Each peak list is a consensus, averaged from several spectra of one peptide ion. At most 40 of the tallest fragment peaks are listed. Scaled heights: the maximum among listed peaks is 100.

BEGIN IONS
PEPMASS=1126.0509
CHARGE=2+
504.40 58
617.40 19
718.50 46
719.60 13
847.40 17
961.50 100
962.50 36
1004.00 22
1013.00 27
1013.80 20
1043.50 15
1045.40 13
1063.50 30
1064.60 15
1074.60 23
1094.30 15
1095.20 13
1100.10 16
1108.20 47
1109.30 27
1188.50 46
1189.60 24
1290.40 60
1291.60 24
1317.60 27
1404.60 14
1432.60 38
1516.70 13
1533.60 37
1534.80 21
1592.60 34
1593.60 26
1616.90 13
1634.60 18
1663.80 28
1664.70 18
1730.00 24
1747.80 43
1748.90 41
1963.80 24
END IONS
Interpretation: IITM(+15.99)LAC(+57.02)DENINETISELR, high, 99%
Modified residues: oxidation on M4 and carbamidomethylation on C7 | Intensity explained: 82% | Bonds covered: 13 of 18 | Protein's organism: Schizosaccharomyces pombe | Order not shown by the fragments: T3-L5, S16-E17, L18-R19
Assigned peaks: 504.40 -> y4, 617.40 -> y5, 718.50 -> y6, 847.40 -> y7, 961.50 -> y8, 1074.60 -> y9, 1188.50 -> y10, 1317.60 -> y11, 1432.60 -> y12, 1592.60 -> y13, 1663.80 -> y14, 1013.00 -> y17++, 1063.50 -> b9, 1290.40 -> b11, 1404.60 -> b12, 1533.60 -> b13, 1634.60 -> b14, 1747.80 -> b15, 1963.80 -> b17, 1004.00 -> y17-H2O++, 1045.40 -> b9-H2O, 1516.70 -> b13-NH3, 719.60 -> y6 isotope, 962.50 -> y8 isotope, 1064.60 -> b9 isotope, 1189.60 -> y10 isotope, 1291.60 -> b11 isotope, 1593.60 -> y13 isotope, 1664.70 -> y14 isotope, 1748.90 -> b15 isotope

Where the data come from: This sample is of Schizosaccharomyces pombe origin. Acquired with CID fragmentation. The fragment scans are low resolution (about ±0.5 m/z).